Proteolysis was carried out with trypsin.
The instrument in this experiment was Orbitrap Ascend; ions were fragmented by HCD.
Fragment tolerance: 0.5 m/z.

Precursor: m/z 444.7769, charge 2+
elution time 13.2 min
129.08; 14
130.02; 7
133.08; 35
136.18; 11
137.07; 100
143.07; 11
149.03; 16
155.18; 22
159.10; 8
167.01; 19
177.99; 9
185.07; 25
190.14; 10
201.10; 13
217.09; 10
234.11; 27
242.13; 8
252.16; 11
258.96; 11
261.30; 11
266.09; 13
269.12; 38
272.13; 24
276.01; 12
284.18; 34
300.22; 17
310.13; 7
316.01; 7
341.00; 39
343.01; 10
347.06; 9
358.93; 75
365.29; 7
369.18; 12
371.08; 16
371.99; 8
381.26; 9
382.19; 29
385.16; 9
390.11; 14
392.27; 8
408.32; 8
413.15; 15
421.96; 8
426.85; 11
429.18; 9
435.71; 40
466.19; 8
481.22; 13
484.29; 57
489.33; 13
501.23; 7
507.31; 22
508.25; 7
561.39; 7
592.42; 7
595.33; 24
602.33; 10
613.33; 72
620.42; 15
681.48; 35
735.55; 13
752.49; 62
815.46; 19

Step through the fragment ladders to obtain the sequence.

In neutral form, the 2+ precursor at m/z 444.7769 has a mass of 887.539 Da.

From a start of water plus a proton (19.018), the y ions read from the C-terminal end:
y ion 155.18: +136.16 = residues left unassigned
y ion 269.12: +113.94 = N
y ion 382.19: +113.07 = L/I
y ion 481.22: +99.03 = V
y ion 681.48: +200.26 = possibly A + E, or L/I + S, or T + V (order not shown)
y ion 752.49: +71.01 = A
Gap from the last y ion to MH+: 136.06 = residues left unassigned

We read the b series from the N-terminus, starting from a proton (1.007):
b ion 408.32: +407.31 = residues left unassigned
b ion 507.31: +98.99 = V
b ion 620.42: +113.11 = L/I
Remaining mass between the last b ion and MH+ - H2O: 250.12 = possibly H + L/I, or S + Y (order not shown)

Putting the steps together: [gap 136.06]A[gap 200.26]VLN[gap 136.16]. This is not a full sequence. I and L are not distinguished.

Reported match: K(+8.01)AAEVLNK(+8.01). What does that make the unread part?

Gap 136.06 -> K(+8.01) (136.109)
Gap 200.26 -> AE (200.080)
Gap 136.16 -> K(+8.01) (136.109)
The peptide's calculated mass is 887.541 Da.

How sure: firm
Annotated peaks: 137.07: y1-H2O; 752.49: y7; 435.71: parent-H2O(2+); 269.12: y2; 681.48: y6; 382.19: y3; 155.18: y1; 507.31: b5; 620.42: b6; 481.22: y4; 489.33: b5-H2O; 252.16: y2-NH3; 261.30: b3-H2O; 602.33: b6-H2O; 190.14: b2-H2O; 408.32: b4; 508.25: b5 iso1; 365.29: y3-NH3